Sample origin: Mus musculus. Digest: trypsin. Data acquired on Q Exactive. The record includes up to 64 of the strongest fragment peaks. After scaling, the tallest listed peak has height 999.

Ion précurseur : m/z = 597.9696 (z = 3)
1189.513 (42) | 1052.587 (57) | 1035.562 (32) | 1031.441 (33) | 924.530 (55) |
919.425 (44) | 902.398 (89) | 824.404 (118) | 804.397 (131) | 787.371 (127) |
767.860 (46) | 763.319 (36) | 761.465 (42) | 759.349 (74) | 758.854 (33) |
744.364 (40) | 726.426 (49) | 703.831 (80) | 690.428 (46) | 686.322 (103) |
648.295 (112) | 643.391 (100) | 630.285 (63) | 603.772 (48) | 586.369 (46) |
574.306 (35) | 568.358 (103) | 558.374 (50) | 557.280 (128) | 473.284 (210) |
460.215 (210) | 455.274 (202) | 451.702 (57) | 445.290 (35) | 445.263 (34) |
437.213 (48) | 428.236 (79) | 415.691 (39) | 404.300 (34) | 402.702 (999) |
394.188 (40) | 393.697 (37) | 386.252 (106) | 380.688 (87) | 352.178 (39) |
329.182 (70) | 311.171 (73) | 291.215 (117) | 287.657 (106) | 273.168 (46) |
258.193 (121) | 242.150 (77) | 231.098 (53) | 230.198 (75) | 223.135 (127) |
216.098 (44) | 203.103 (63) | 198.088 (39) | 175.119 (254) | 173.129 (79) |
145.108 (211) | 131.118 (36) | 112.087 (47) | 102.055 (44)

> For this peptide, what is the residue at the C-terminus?
R, that is, arginine.

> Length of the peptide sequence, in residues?
Peptide length = 14 residues.

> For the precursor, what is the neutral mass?
The neutral mass is 1790.887 Da, from (m/z − 1.00728) × 3.

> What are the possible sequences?
1. (itraq4)-LQSIGTEN(deam)TEENRR 99%

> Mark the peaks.
175.119 y1, 445.263 y3, 223.135 y3^2, 574.306 y4, 287.657 y4^2, 352.178 y5^2, 804.397 y6, 402.702 y6^2, 919.425 y7, 460.215 y7^2, 603.772 y10^2, 703.831 y12^2, 767.860 y13^2, 258.193 b1, 386.252 b2, 473.284 b3, 586.369 b4, 643.391 b5, 428.236 y3-NH3, 557.280 y4-NH3, 686.322 y5-NH3, 787.371 y6-NH3, 393.697 y6-H2O^2, 394.188 y6-NH3^2, 902.398 y7-NH3, 451.702 y7-NH3^2, 1031.441 y8-NH3, 1189.513 y10-NH3, 758.854 y13-H2O^2, 759.349 y13-NH3^2, 455.274 b3-H2O, 568.358 b4-H2O, 726.426 b6-H2O, 230.198 a1, 445.290 a3, 558.374 a4, 198.088 QS-H2O internal, 203.103 TE-CO internal, 216.098 QS internal, 231.098 TE internal, 311.171 QSI-H2O internal, 329.182 QSI internal, 102.055 imm E, 112.087 imm R-NH3, 145.108 intact tag